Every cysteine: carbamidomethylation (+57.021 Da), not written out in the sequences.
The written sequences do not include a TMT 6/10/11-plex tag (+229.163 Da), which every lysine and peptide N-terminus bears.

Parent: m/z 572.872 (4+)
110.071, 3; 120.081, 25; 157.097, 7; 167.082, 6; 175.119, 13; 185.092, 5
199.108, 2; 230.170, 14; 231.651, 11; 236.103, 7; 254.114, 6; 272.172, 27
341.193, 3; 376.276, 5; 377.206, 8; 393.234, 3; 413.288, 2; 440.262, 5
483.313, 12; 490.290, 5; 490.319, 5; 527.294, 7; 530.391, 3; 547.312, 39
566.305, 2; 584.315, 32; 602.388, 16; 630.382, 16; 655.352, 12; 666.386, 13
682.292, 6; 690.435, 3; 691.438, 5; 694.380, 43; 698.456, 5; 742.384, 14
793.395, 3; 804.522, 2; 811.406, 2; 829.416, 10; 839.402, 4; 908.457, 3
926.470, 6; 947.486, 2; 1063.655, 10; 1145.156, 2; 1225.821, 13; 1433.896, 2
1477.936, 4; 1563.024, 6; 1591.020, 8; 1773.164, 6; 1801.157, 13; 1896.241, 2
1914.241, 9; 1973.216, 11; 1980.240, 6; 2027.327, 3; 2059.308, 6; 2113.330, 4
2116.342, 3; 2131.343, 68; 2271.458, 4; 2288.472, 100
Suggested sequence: YVVKDGKLPLLLSR (fairly high)
Elemental formula: C99[13C]12H189N22[15N]3O25
Monoisotopic mass: 2287.4600 Da
Share of listed intensity explained: 30%
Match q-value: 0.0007
Species: Homo sapiens
Peak identities:
  175.119 y1
  230.170 whole tag
  393.234 b1
  698.456 y6
  1063.655 b5
  1225.821 y9
  1477.936 b7
  1563.024 a8
  1591.020 b8
  1773.164 a10
  1801.157 b10
  1896.241 y13
  1914.241 b11
  2027.327 b12
  2288.472 precursor

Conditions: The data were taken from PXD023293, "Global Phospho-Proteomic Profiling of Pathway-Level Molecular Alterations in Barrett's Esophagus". Organism(s): Homo sapiens. Experimental condition: material: esophageal biopsy; multiplexed: Barrett's esophagus, paired adjacent normal and non-Barrett's control biopsies. Protease for the digest: trypsin. Instrument of acquisition: Q Exactive HF-X. Peaks come from MaxQuant's processed lists, in which most multiply charged fragments are given as 1+.